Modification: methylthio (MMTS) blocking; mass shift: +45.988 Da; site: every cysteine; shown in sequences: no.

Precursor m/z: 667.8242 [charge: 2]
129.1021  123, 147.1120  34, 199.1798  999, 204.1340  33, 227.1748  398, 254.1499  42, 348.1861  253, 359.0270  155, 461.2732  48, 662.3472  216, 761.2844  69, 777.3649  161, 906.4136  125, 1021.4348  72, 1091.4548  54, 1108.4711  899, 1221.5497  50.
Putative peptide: ILSDEDSNINSK
Confidence: 99%
Formula: C54H91N15O24; Monoisotopic mass: 1333.6361 Da; Error: -1.7 ppm; Explained intensity: 92%; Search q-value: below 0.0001; Residues whose order the peaks leave open: S7-N8, N10-S11
Assignments: 199.1798 = a2; 1108.4711 = y10; 227.1748 = b2; 348.1861 = y3; 662.3472 = y6; 777.3649 = y7; 906.4136 = y8; 129.1021 = y1-H2O; 1021.4348 = y9; 1091.4548 = y10-NH3; 1221.5497 = y11; 461.2732 = y4; 147.1120 = y1

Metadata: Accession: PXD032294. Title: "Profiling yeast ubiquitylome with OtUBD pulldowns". In terms of species, the sample is from Saccharomyces cerevisiae. Conditions of this sample: material: whole cell lysate, affinity pulldown eluate; medium: YPD; time: mid-exponential phase. Digestion: trypsin. Spectrometer: Q Exactive.